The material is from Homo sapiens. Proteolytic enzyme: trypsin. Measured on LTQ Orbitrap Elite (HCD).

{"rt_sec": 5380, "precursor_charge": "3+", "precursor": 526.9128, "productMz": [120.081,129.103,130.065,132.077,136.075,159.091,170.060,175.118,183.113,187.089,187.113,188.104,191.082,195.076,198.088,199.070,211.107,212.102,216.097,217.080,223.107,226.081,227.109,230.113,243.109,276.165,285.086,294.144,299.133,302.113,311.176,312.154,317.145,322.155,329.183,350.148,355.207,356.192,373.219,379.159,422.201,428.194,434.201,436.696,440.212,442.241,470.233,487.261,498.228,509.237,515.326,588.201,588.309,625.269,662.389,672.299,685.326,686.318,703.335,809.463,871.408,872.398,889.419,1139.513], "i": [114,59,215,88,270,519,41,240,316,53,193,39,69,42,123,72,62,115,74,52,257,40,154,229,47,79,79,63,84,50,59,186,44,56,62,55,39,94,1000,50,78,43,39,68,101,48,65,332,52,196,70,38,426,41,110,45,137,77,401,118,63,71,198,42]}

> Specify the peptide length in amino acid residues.
Residue count: 13.

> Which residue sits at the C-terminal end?
It is arginine (R).

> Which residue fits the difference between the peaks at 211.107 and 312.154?
The spacing of 101.047 matches threonine (T), whose residue mass is 101.048.

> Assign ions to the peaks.
y1 +R	175.118
y2 +T	276.165
y3 +P	373.219
y3^2	187.113
y4 +N	487.261
y5 +T	588.309
y6 +D	703.335
y7 +W	889.419
y9 +SY	1139.513
b2 +(pyro)-QV	211.107
b3 +T	312.154
b4 +Q	440.212
y3-H2O	355.207
y3-NH3	356.192
y4-NH3	470.233
y6-H2O	685.326
y7-H2O	871.408
y7-NH3^2	436.696
b3-H2O	294.144
b4-H2O	422.201
b5-H2O	509.237
b6-H2O	672.299
a2	183.113
int(QS-CO)	188.104
int(QS-H2O)	198.088
int(DT-H2O)	199.070
int(NP)	212.102
int(QS)	216.097
int(DT)	217.080
int(TQ)	230.113
int(TQS-H2O)	299.133
int(WD)	302.113
int(TQS)	317.145
int(YW-CO)	322.155
int(VTQ)	329.183
int(YW)	350.148
int(QSY)	379.159
imm Y	136.075
imm W	159.091

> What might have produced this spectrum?
(pyro)-QVTQSYWDTNPTR
How sure: 99%
Lower-ranked matches: none in contention

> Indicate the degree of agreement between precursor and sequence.
The expected m/z is 526.9110, making the error +3.5 ppm.